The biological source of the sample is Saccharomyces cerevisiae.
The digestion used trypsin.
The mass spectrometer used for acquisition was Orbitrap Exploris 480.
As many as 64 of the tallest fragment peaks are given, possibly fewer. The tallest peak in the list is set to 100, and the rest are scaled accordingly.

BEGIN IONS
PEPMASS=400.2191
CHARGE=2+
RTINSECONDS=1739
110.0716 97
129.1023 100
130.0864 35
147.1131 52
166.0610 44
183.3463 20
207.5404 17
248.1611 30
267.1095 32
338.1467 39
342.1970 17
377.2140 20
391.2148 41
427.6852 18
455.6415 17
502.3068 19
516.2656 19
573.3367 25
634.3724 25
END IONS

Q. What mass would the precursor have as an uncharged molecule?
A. By the relation M = (m/z − 1.00728) × 2, M is 798.424 Da.

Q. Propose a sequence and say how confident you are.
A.
#1 [Formyl]-HTALTTK (90%)

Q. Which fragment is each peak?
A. 110.0716 Imm-H; 129.1023 y1-H2O; 130.0864 y1-NH3; 147.1131 y1; 166.0610 b1; 248.1611 y2; 267.1095 b2; 338.1467 b3; 391.2148 p-H2O++; 634.3724 y6

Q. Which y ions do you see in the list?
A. y1, y2 and y6.